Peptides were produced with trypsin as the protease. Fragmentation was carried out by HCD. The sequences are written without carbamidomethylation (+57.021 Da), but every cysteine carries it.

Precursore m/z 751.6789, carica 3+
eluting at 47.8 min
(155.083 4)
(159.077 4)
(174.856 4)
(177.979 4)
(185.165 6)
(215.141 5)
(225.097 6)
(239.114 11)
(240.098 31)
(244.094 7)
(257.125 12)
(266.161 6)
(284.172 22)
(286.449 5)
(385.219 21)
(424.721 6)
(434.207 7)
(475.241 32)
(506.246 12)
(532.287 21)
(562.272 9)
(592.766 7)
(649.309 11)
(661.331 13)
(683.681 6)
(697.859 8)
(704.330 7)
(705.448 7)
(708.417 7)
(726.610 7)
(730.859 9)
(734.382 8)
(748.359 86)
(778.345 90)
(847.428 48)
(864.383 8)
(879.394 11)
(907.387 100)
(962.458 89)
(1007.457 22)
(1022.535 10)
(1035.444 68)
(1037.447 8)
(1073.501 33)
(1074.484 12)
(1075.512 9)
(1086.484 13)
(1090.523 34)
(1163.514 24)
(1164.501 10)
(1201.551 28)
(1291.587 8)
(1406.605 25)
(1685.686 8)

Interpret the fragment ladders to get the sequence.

For the precursor at m/z 751.6789 in charge state 3+, the neutral mass is 2252.015 Da.

Starting from water plus a proton (19.018), the y series reads from the C-terminus:
y2 284.172: +265.154 = maybe H + K; order not shown
y3 385.219: +101.047 = T
y4 532.287: +147.068 = F
y5 661.331: +129.044 = E
y6 748.359: +87.028 = S
y7 847.428: +99.069 = V
y8 962.458: +115.030 = D
y9 1090.523: +128.065 = Q
Gap between the last y ion and the whole peptide (MH+): 1162.50 = a gap, not read here

b ions: N-terminus first, starting mass one proton (1.007):
b ion 475.241: +474.234 = a gap, not read here
b ion 562.272: +87.031 = S
b ion 649.309: +87.037 = S
b ion 778.345: +129.036 = E
b ion 907.387: +129.042 = E
b ion 1035.444: +128.057 = Q
b ion 1163.514: +128.070 = Q
b ion 1291.587: +128.073 = Q
b ion 1406.605: +115.018 = D

Result: {474.234}SSEEQQQDVSEFT{265.154}, incomplete where a mass is shown.

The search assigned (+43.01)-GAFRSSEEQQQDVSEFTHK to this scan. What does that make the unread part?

474.234: (+43.01)-GAFR, 474.234 by calculation
265.154: HK, 265.154 by calculation
Whole peptide: calculated 2252.009 Da, measured 2252.015.

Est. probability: 99%
Fragment matches: y2 (284.172), y3 (385.219), y4 (532.287), y5 (661.331), y6 (748.359), y7 (847.428), y8 (962.458), y9 (1090.523), b4 (475.241), b5 (562.272), b6 (649.309), b7 (778.345), b8 (907.387), b9 (1035.444), b10 (1163.514), b11 (1291.587), b12 (1406.605), y2-H2O (266.161), y9-NH3 (1073.501), y10-NH3 (1201.551), a8 (879.394), a9 (1007.457), int TH (239.114), int QD (244.094), int QQ (257.125)